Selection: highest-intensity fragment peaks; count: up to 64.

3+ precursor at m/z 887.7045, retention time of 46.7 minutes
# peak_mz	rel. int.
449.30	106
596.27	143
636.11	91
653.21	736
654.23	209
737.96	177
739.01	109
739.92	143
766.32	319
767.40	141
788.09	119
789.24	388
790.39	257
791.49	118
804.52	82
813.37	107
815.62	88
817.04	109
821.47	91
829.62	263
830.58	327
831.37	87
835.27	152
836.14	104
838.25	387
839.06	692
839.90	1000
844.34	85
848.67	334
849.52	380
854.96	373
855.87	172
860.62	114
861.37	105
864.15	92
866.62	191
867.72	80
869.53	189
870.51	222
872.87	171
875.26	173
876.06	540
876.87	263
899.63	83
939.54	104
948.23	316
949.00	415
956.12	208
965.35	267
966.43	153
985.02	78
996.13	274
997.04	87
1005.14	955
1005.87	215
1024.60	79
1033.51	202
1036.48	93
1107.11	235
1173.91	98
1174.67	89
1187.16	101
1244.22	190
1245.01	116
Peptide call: SLNPQKSGEEEDS[Phospho]GSAAQLGM[Oxidation]C[Carbamidomethyl]NR (prob. 0.40) or SLNPQKSGEEEDSGS[Phospho]AAQLGM[Oxidation]C[Carbamidomethyl]NR (prob. 0.25) or SLNPQKS[Phospho]GEEEDSGSAAQLGM[Oxidation]C[Carbamidomethyl]NR (prob. 0.20) or S[Phospho]LNPQKSGEEEDSGSAAQLGM[Oxidation]C[Carbamidomethyl]NR (prob. 0.10)
These differ only in where the modification sits.
Organism: Mus musculus
Ions assigned (best match): 839.90 = b16-H2O++, 1005.14 = b19++, 653.21 = y5, 854.96 = parent-H3PO4+++, 848.67 = b16++, 766.32 = y6, 965.35 = y8, 1107.11 = b21++, 654.23 = y5 13C, 956.12 = b19-H3PO4++, 1033.51 = b20++, 1244.22 = b23++, 966.43 = y8 13C, 835.27 = b17-H3PO4++, 596.27 = y4, 767.40 = y6 13C, 813.37 = b15++, 449.30 = y3, 939.54 = b18-H2O++, 1187.16 = b22++, 1173.91 = y21++, 1036.48 = y9, 899.63 = b18-H3PO4++, 1024.60 = b20-H2O++

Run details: Sampled organism(s): Mus musculus. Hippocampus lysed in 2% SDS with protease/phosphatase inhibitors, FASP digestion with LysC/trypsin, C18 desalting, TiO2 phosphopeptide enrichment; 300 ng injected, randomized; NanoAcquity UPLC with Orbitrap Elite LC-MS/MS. Proteins were subjected to digestion with trypsin. The mass spectrometer used was LTQ Orbitrap Elite, with CID as the fragmentation method. MS2 resolution: low (0.5 m/z tolerance).